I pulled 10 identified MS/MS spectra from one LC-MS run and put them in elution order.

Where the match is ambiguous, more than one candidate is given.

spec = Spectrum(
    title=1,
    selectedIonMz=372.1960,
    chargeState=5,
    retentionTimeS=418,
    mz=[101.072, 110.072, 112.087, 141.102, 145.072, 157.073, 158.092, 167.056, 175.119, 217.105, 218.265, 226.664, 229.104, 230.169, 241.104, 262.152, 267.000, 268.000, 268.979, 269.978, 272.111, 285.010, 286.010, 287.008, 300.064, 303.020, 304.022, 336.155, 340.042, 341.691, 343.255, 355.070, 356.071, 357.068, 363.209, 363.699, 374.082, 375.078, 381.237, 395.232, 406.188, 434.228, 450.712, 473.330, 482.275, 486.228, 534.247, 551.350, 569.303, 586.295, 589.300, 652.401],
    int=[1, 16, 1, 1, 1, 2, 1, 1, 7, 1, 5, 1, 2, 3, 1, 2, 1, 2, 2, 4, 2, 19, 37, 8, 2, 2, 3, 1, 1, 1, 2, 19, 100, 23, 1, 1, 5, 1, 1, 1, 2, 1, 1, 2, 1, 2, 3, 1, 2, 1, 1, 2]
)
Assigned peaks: 101.072 is Imm-Q, 110.072 is Imm-H, 112.087 is Imm-R-NH3, 158.092 is y1-NH3, 175.119 is y1, 230.169 is intact tag, 336.155 is y5++, 343.255 is b1, 395.232 is b5++, 406.188 is y3, 450.712 is y8++, 486.228 is y9++, 534.247 is y4, 551.350 is b3, 652.401 is b4
Proposed peptides: {"[+229.1629]-LHATHPAGTAHQAC[+57.0215]R": 0.90}
Order not fixed by the main ion series: H2-A3, G8-A10, A13-C14

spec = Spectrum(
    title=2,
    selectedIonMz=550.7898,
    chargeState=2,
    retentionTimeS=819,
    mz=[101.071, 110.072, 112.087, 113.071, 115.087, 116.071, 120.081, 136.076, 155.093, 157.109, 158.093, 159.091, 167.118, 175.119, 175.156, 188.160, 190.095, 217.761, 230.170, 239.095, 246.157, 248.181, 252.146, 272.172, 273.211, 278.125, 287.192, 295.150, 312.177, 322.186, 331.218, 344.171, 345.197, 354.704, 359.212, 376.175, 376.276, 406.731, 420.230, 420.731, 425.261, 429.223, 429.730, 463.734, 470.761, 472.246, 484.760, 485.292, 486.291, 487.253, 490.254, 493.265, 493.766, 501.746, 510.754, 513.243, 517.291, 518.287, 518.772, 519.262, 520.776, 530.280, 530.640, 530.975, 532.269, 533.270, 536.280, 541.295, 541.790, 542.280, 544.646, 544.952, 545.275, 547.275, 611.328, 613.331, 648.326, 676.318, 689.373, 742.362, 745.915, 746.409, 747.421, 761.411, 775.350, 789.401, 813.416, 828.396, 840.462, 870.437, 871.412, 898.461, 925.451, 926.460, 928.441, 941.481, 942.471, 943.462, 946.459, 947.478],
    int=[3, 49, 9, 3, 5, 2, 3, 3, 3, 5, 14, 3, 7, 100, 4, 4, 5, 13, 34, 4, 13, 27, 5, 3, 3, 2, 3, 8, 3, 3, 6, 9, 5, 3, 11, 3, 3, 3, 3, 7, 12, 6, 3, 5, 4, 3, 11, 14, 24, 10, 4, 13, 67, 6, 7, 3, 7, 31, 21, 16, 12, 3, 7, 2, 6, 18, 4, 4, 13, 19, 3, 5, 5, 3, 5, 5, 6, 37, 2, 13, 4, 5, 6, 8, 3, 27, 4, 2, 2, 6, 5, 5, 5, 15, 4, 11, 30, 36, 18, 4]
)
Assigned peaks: 110.072 is Imm-H, 112.087 is Imm-R-NH3, 157.109 is y1-H2O, 158.093 is y1-NH3, 175.119 is y1, 230.170 is intact tag, 295.150 is y2-NH3, 312.177 is y2, 331.218 is a1, 359.212 is b1, 425.261 is y3, 463.734 is b6++, 472.246 is b2-H2O, 490.254 is b2, 541.790 is prec-H2O++, 542.280 is prec-NH3++, 547.275 is b3, 611.328 is y5, 648.326 is a4, 676.318 is b4, 742.362 is y6, 761.411 is a5, 789.401 is b5, 898.461 is a6, 926.460 is b6
Proposed peptides: {"[+229.1629]-EMGEIHR": 0.98}
From protein: Epithelial cell adhesion molecule (Epcam, O55159) | Protein's organism: Rattus norvegicus | Order not fixed by the main ion series: none

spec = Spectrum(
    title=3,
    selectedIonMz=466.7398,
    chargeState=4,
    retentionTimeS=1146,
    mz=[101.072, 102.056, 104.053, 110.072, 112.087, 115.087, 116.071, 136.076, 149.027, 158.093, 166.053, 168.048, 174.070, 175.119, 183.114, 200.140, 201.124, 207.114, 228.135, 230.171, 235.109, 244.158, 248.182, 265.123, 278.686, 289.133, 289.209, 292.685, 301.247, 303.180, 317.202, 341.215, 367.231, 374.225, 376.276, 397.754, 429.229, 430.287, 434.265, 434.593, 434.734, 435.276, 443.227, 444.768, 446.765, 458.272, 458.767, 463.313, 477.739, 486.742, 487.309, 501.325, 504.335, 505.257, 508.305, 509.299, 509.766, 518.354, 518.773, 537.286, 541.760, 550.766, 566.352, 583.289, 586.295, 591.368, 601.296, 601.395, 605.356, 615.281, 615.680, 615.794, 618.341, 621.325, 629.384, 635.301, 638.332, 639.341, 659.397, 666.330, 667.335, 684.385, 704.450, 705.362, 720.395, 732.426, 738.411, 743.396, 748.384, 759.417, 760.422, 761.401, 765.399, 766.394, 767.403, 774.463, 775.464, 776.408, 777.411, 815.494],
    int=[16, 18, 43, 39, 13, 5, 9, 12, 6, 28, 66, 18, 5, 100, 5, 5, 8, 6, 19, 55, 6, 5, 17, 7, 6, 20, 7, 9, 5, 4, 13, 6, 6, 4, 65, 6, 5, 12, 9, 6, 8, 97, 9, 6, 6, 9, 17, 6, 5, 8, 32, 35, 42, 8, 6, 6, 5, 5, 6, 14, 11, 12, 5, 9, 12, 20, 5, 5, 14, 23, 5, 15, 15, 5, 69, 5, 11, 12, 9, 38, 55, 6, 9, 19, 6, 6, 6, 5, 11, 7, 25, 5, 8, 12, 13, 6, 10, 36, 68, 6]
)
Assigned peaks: 101.072 is Imm-Q, 102.056 is Imm-E, 104.053 is Imm-M, 110.072 is Imm-H, 230.171 is intact tag, 244.158 is y2-NH3++, 376.276 is y1, 443.227 is b5++, 477.739 is b6-H2O++, 486.742 is b6++, 487.309 is y2-NH3, 504.335 is y2, 541.760 is b7-H2O++, 550.766 is b7++, 615.281 is b8++, 618.341 is y3-NH3, 635.301 is b3, 684.385 is b4-CH4SO, 748.384 is b4
Proposed peptides: {"[+229.1629]-M[+15.9949]EELHSQEMQK[+229.1629]": 0.99}
Order not fixed by the main ion series: M1-E3

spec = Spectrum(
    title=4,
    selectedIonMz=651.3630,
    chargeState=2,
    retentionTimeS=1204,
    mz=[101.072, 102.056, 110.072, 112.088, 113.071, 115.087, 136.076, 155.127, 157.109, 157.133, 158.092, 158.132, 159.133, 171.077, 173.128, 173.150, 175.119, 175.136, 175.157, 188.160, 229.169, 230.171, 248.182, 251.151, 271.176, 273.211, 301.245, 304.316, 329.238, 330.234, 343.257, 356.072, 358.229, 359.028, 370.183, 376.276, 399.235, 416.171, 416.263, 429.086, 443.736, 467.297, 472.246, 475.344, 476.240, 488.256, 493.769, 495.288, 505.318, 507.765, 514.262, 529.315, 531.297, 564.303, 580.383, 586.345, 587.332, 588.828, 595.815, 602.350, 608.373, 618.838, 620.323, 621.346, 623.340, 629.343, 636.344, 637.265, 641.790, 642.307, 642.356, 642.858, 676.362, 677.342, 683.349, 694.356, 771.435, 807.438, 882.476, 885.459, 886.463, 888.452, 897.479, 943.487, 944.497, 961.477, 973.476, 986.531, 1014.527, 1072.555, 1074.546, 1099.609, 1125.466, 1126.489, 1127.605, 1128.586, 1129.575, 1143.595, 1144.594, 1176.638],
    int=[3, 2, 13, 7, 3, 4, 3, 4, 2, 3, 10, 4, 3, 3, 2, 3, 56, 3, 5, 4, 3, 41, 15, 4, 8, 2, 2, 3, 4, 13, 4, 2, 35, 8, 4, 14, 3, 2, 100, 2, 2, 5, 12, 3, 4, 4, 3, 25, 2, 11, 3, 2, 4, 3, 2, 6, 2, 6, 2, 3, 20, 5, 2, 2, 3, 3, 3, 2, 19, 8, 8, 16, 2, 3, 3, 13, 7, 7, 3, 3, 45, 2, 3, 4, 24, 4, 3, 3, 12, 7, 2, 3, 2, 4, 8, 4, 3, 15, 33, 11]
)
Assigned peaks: 101.072 is Imm-Q, 110.072 is Imm-H, 112.088 is Imm-R-NH3, 136.076 is Imm-Y, 157.109 is y1-H2O, 158.092 is y1-NH3, 175.119 is y1, 230.171 is intact tag, 251.151 is int. HI, 271.176 is y2-NH3, 330.234 is a1, 358.229 is b1, 399.235 is y4-NH3, 416.263 is y4, 443.736 is b5++, 467.297 is a2, 472.246 is b6++, 495.288 is b2, 507.765 is b7++, 514.262 is y5-NH3, 564.303 is b8++, 580.383 is a3, 608.373 is b3, 642.356 is prec-H2O++, 694.356 is y6, 771.435 is b4, 807.438 is y7, 886.463 is b5, 943.487 is b6, 944.497 is y8, 986.531 is a7, 1014.527 is b7, 1099.609 is a8, 1127.605 is b8
Proposed peptides: {"[+229.1629]-QHIYDGALR": 0.99}
From protein: Mannosyl-oligosaccharide glucosidase (Mogs, O88941) | Protein's organism: Rattus norvegicus | Order not fixed by the main ion series: none

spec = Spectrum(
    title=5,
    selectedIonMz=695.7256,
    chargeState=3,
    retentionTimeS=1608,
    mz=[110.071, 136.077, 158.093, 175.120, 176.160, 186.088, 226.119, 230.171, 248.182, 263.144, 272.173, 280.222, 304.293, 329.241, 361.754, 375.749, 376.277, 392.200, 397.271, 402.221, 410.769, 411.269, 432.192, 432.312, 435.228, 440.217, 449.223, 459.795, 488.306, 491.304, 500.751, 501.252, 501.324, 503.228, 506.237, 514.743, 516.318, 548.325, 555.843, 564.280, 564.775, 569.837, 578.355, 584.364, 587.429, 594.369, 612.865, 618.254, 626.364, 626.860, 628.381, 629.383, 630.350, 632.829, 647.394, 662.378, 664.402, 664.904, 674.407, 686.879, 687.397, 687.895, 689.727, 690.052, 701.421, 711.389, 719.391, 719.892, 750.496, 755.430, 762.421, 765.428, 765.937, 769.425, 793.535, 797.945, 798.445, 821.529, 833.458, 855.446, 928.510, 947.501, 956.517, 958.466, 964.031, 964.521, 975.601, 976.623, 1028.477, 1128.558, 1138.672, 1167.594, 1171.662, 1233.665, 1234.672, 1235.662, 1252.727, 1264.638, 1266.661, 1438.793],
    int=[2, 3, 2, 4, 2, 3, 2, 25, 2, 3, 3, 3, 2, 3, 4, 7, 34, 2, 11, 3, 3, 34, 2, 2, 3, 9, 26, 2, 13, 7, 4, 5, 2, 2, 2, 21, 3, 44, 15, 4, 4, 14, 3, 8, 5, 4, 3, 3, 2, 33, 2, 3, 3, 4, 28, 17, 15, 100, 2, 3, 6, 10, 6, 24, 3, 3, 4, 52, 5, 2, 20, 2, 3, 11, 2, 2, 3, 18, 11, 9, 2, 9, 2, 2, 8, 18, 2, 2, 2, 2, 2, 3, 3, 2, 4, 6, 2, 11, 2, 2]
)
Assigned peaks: 136.077 is Imm-Y, 158.093 is int. NA-CO, 186.088 is int. NA, 226.119 is int. APG, 230.171 is intact tag, 375.749 is b2++, 376.277 is y1, 411.269 is b3++, 432.192 is int. PGYN, 459.795 is b4++, 488.306 is b5++, 491.304 is y2, 503.228 is int. PGYNA, 548.325 is y3, 569.837 is b6++, 587.429 is b1, 618.254 is int. PGYNAD, 626.860 is b7++, 629.383 is y4-H2O, 632.829 is y10++, 647.394 is y4, 662.378 is b8++, 689.727 is prec-H2O+++, 690.052 is prec-NH3+++, 719.892 is b9++, 750.496 is b2, 762.421 is y5, 769.425 is b10++, 793.535 is a3, 821.529 is b3, 833.458 is y6, 855.446 is b12++, 947.501 is y7, 975.601 is b5, 1138.672 is b6, 1167.594 is y9, 1264.638 is y10
Proposed peptides: {"[+229.1629]-K[+229.1629]YAPGYNADVGDK[+229.1629]": 0.99}
Order not fixed by the main ion series: none

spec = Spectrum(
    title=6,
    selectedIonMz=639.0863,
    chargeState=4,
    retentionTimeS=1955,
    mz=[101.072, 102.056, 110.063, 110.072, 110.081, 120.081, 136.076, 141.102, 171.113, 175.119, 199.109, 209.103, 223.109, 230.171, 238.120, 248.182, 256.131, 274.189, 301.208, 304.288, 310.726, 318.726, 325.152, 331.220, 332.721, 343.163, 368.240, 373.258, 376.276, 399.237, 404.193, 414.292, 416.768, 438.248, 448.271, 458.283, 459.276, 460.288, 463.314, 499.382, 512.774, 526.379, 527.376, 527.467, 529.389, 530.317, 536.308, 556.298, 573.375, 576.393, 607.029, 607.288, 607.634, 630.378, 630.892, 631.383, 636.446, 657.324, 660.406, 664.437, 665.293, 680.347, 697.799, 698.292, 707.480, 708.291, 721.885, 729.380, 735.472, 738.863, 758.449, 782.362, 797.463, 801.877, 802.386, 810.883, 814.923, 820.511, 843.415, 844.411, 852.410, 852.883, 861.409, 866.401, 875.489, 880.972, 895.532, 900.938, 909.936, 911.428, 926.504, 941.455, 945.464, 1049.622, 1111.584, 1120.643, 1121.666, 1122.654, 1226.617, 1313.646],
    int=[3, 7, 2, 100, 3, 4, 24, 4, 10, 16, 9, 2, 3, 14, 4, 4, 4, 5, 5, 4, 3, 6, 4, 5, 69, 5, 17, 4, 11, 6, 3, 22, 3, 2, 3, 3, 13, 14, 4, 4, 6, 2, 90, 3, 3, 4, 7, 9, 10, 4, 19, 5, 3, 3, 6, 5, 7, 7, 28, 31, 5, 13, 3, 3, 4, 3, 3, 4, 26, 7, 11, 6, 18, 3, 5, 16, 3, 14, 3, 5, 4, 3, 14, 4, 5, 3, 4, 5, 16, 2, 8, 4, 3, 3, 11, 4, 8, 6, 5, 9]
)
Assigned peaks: 101.072 is Imm-Q, 102.056 is Imm-E, 110.072 is Imm-H, 136.076 is Imm-Y, 171.113 is int. PT-CO, 175.119 is y1, 199.109 is int. PT, 209.103 is int. HA, 230.171 is intact tag, 238.120 is int. PTG-H2O, 256.131 is int. PTG, 274.189 is y2, 301.208 is b1, 332.721 is b4++, 343.163 is int. PTGS, 368.240 is b5++, 373.258 is y3, 399.237 is y7++, 414.292 is b2, 416.768 is b6++, 458.283 is b7-H2O++, 460.288 is y4, 499.382 is a3, 527.376 is b3, 530.317 is b9-H2O++, 556.298 is y10++, 573.375 is y5, 657.324 is y12++, 660.406 is y6, 664.437 is b4, 707.480 is a5, 721.885 is b12++, 735.472 is b5, 738.863 is y13++, 797.463 is y7, 801.877 is y15-H2O++, 810.883 is y15++, 852.410 is y16-H2O++, 852.883 is y16-NH3++, 861.409 is y16++, 900.938 is y17-H2O++, 909.936 is y17++, 926.504 is y8, 945.464 is y18++, 1111.584 is y10, 1226.617 is y11, 1313.646 is y12
Proposed peptides: {"[+229.1629]-ALLHAPTGSYSDGQEHSISVVR": 0.99}
Order not fixed by the main ion series: G8-S9, G13-Q14

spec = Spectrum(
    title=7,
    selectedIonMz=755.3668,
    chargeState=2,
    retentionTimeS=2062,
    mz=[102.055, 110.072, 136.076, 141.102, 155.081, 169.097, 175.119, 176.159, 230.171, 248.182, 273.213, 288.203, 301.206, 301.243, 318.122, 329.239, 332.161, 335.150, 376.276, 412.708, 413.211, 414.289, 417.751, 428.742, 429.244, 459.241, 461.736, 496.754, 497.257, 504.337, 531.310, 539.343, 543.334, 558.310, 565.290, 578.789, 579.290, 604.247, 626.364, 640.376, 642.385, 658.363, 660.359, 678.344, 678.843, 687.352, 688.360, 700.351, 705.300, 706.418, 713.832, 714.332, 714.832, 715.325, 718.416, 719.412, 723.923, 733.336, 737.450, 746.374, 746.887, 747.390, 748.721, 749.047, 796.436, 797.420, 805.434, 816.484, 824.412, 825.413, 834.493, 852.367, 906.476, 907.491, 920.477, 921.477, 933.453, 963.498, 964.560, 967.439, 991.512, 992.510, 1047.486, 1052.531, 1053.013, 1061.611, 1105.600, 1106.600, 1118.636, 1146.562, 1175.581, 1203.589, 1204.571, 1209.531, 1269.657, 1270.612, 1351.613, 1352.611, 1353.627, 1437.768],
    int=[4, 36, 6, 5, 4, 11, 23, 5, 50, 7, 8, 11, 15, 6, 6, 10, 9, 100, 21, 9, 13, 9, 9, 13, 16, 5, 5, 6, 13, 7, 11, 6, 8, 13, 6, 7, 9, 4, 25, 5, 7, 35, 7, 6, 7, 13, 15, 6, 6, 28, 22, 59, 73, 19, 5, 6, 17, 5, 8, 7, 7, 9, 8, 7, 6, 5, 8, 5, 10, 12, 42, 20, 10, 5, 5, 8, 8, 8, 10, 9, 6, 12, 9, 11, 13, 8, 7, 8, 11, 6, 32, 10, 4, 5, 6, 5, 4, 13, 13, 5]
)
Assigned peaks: 102.055 is Imm-E, 175.119 is y1, 230.171 is intact tag, 273.213 is a1, 301.206 is b1, 318.122 is y2-NH3, 335.150 is y2, 414.289 is b2, 543.334 is b3, 604.247 is y5, 658.363 is b4, 705.300 is y6, 805.434 is b5, 852.367 is y7, 906.476 is b6, 963.498 is b7, 1175.581 is b9, 1209.531 is y10
Proposed peptides: {"[+229.1629]-ALEDFTGPDC[+57.0215]R": 0.99}
Order not fixed by the main ion series: P8-D9

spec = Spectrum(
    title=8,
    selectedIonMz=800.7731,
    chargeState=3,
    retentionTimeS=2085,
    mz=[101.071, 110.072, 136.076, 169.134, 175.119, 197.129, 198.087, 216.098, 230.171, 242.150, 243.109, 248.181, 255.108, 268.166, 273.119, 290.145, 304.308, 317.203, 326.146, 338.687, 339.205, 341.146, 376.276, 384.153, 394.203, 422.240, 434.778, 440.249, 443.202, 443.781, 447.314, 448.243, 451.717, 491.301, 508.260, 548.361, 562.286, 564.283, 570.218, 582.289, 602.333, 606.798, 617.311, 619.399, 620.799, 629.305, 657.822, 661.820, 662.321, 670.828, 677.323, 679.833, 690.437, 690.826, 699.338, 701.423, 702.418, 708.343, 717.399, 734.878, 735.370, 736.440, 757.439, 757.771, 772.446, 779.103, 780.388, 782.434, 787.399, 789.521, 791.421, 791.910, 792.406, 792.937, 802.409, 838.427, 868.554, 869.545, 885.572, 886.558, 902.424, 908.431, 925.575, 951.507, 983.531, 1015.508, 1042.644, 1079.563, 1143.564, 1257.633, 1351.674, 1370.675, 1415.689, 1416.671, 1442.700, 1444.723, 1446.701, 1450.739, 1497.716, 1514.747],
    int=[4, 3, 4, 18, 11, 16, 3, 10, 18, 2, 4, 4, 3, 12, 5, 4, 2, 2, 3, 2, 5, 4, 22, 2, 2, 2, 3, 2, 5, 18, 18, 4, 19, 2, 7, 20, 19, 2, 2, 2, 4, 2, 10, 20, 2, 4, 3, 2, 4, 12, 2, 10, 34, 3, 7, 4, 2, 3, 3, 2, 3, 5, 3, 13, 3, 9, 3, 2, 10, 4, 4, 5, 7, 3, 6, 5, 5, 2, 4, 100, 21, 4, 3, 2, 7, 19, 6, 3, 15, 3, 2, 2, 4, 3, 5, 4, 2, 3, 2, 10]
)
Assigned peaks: 101.071 is Imm-Q, 169.134 is int. VP-CO, 197.129 is int. VP, 198.087 is int. NT-H2O, 216.098 is int. NT, 230.171 is intact tag, 242.150 is int. LQ, 243.109 is int. QN, 255.108 is int. NTG-H2O, 268.166 is int. PVA, 273.119 is int. NTG, 339.205 is int. PVAA, 341.146 is int. PQD, 376.276 is y1, 434.778 is y7-H2O++, 440.249 is int. PVAAT, 443.781 is y7++, 447.314 is y2, 448.243 is b2, 548.361 is y3, 562.286 is b3, 582.289 is int. PQDLQ, 619.399 is y4, 690.437 is y5, 787.399 is b5, 838.427 is b6-CH4SO, 868.554 is y7-H2O, 886.558 is y7, 902.424 is b6, 951.507 is b7-CH4SO, 1015.508 is b7, 1042.644 is y9, 1079.563 is b8-CH4SO, 1143.564 is b8, 1351.674 is b11-CH4SO, 1415.689 is b11, 1497.716 is b12-NH3, 1514.747 is b12
Proposed peptides: {"[+229.1629]-AM[+15.9949]NPQDLQNTGVPVAATAK[+229.1629]": 0.99}
Order not fixed by the main ion series: A1-M2, P4-Q5, N9-T10, P13-V14

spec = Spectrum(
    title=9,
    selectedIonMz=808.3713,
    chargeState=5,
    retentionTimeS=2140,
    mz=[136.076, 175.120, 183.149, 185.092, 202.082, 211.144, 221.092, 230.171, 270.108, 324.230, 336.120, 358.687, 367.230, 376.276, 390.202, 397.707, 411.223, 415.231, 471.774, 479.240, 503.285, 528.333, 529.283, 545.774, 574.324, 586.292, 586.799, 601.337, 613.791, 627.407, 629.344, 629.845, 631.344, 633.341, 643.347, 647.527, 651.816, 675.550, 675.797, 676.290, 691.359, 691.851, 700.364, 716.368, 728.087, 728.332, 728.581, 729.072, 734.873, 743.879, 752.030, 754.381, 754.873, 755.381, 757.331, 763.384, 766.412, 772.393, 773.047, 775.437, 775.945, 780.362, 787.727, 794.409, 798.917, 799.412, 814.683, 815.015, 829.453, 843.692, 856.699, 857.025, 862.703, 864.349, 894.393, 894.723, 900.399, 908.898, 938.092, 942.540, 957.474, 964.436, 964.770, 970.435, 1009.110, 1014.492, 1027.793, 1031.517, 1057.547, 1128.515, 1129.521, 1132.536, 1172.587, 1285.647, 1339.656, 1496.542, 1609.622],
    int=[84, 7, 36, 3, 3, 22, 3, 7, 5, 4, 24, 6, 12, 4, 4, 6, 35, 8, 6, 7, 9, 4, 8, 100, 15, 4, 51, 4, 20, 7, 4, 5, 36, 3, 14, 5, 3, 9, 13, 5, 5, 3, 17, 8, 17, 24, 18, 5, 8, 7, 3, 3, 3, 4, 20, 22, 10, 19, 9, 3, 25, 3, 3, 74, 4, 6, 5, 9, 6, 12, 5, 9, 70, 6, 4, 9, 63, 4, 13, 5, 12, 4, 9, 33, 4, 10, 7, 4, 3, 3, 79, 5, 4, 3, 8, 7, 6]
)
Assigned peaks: 136.076 is Imm-Y, 175.120 is y1, 183.149 is int. PI-CO, 202.082 is int. GSG, 211.144 is int. PI, 221.092 is int. GY, 230.171 is intact tag, 270.108 is int. GDP, 324.230 is int. PII, 336.120 is int. YGD, 390.202 is b1, 411.223 is y7++, 503.285 is b2, 545.774 is y10++, 574.324 is b3, 631.344 is b4, 651.816 is y12++, 757.331 is y19+++, 766.412 is a5, 780.362 is y14++, 794.409 is b5, 814.683 is y21+++, 815.015 is y21+++ isotope, 843.692 is y22+++, 862.703 is y23+++, 900.399 is y24+++, 908.898 is y16++, 938.092 is y25+++, 957.474 is b6, 970.435 is y26+++, 1014.492 is b7, 1027.793 is y28+++, 1129.521 is b8, 1339.656 is b10
Proposed peptides: {"[+229.1629]-C[+57.0215]LAGYYGDPIIGSGDHC[+57.0215]RPC[+57.0215]PC[+57.0215]PDGPDSGRQFAR": 0.99}
Order not fixed by the main ion series: G14-D15, H16-R18, P19-C20, P21-C22, P23-D24, G25-D27, S28-A33

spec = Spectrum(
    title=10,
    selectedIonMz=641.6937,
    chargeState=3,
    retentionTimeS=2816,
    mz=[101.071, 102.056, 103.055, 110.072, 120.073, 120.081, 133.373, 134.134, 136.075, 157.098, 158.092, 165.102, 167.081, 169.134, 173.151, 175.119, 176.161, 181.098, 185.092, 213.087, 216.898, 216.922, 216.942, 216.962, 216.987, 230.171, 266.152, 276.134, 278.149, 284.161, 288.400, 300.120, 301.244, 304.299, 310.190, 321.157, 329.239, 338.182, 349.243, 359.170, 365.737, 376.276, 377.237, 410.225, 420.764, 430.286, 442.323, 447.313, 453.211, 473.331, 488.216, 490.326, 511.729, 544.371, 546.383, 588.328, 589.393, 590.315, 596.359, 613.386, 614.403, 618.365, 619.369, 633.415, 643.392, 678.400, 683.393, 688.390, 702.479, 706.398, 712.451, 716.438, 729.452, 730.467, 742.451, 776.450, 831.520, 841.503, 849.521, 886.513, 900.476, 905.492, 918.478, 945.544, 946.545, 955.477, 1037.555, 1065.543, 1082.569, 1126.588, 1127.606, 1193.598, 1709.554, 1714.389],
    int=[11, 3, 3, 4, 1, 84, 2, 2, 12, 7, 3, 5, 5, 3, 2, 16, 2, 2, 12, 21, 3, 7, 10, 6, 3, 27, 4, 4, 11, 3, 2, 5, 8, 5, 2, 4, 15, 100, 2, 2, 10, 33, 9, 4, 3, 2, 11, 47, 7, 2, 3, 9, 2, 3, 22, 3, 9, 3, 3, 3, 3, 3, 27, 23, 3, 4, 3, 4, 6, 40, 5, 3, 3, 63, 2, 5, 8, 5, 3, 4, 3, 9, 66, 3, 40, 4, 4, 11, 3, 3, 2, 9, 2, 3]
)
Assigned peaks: 101.071 is Imm-Q, 102.056 is Imm-E, 120.081 is Imm-F, 157.098 is int. SP-CO, 167.081 is int. SP-H2O, 185.092 is int. SP, 213.087 is int. PD, 230.171 is intact tag, 266.152 is int. PSV-H2O, 276.134 is int. FQ, 284.161 is int. PSV, 300.120 is int. SPD, 349.243 is a1, 365.737 is y5++, 376.276 is y1, 377.237 is b1, 420.764 is y6-H2O++, 430.286 is y2-NH3, 447.313 is y2, 488.216 is int. PDFQ, 490.326 is b2, 546.383 is y3, 619.369 is b3, 633.415 is y4, 678.400 is a4, 688.390 is b4-H2O, 706.398 is b4, 712.451 is y5-H2O, 730.467 is y5, 841.503 is y6-NH3, 900.476 is b6-H2O, 918.478 is b6, 1037.555 is a7, 1065.543 is b7, 1193.598 is b8
Proposed peptides: {"[+229.1629]-FLESPDFQPSVAK[+229.1629]": 0.99}
From protein: Serine/threonine-protein phosphatase 2A 56 kDa regulatory subunit beta isoform (Ppp2r5b, Q80W83) | Protein's organism: Rattus norvegicus | Order not fixed by the main ion series: P5-D6

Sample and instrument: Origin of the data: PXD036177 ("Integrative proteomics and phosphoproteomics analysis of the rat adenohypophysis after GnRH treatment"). Sample from Rattus norvegicus. Sample conditions: material: adenohypophysis; multiplexed conditions: negative control and GnRH (gonadorelin) treated. Cleaved with trypsin. The peptide ions were fragmented by HCD; the mass spectrometer was Q Exactive HF.